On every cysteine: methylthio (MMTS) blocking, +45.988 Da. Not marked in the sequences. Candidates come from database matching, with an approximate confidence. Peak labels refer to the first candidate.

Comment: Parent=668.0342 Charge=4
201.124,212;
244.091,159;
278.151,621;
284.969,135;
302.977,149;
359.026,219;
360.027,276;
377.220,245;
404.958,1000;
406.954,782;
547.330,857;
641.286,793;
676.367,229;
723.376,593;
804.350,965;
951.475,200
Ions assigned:
244.091: int NE
278.151: y2
377.220: y3
547.330: y5
641.286: b6
676.367: y6
804.350: b7
Best candidate: KPNEGDYADGKDEDDDDNEGLVMK (90%)
Modifications: none | Formula: C108H165N29O48S | Monoisotopic mass: 2668.1082 Da | Matched intensity: 52% | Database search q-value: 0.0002 | From protein: Uncharacterized membrane protein YGL140C (YGL140C, P53120) | Location: 973-996 | Order taken from the database: K1-D6, A8-N18, G20-L21, M23-K24

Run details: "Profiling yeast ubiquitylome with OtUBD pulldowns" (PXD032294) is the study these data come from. Species of origin: Saccharomyces cerevisiae. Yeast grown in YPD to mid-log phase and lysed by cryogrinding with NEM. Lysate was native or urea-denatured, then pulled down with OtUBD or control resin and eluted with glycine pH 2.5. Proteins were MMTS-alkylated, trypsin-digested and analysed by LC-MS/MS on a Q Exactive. Experimental condition: material: whole cell lysate, affinity pulldown eluate; medium: YPD; time: mid-exponential phase. Cleavage enzyme: trypsin. These spectra were measured on Q Exactive.